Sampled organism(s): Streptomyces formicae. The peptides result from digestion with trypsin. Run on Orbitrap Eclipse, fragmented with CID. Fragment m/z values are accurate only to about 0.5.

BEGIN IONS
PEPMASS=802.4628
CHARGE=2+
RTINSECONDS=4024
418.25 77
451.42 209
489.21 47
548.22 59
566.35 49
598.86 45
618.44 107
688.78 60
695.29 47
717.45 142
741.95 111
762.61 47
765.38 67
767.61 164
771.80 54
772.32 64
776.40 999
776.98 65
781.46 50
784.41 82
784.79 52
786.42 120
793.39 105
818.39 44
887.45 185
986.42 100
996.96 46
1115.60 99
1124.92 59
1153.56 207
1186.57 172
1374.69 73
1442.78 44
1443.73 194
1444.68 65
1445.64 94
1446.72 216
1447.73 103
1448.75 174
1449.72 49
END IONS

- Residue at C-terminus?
  K = lysine.

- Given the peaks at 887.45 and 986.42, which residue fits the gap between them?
  Observed difference: 98.97. Matching residue: valine (V). Residue mass: 99.07.

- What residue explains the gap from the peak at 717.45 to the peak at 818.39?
  The gap comes to 100.94. The residue that fits is threonine (T), residue mass 101.05.

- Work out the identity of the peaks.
  451.42 → y1
566.35 → y2
786.42 → y4
887.45 → y5
986.42 → y6
1115.60 → y7
1186.57 → y8
418.25 → b1
489.21 → b2
618.44 → b3
717.45 → b4
818.39 → b5
1153.56 → b8
793.39 → parent-H2O²⁺

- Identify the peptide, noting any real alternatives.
    [+304.2071]-LAEVTGYDK[+304.2071] (high)

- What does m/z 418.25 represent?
  Identity of m/z 418.25: b1 - the first residue (L), charge 1+.

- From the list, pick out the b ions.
  b1, b2, b3, b4, b5 and b8.

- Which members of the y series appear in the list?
  y1, y2, y4, y5, y6, y7 and y8.

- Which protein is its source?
  Glycine dehydrogenase (decarboxylating) (gcvP, A0A291Q3R1), residues 558 to 566.